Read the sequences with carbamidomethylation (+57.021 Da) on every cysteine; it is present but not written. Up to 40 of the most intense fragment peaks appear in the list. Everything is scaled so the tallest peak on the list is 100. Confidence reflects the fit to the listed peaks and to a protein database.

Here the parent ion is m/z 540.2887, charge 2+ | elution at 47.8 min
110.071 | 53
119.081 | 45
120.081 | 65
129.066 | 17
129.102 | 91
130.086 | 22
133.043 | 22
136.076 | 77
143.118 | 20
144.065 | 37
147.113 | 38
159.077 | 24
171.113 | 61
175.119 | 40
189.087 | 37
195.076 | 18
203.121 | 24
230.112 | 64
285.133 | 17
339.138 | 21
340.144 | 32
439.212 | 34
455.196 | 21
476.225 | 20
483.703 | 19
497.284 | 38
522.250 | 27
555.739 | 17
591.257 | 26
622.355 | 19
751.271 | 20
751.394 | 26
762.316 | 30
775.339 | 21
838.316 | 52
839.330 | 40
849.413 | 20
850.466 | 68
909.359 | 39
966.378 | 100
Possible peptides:
  TQVELAQYK (prob. 0.98)
Modifications: none | Molecular formula: C48H78N12O16 | Error: -2.8 ppm | Explained intensity: 28% | Backbone bonds with an ion: 4 of 8 | Measured neutral mass: 1078.563 Da | Residues whose order the peaks leave open: T1-Q2, L5-Y8
Peak identities:
129.102 y1-H2O
136.076 imm. Y
850.466 y7
230.112 b2
147.113 y1
751.394 y6
130.086 y1-NH3
622.355 y5

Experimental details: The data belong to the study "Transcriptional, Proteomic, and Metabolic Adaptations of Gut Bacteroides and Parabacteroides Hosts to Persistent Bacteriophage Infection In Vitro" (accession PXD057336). Protein cleavage by trypsin. Acquisition details: instrument Orbitrap Exploris 480, fragmentation HCD.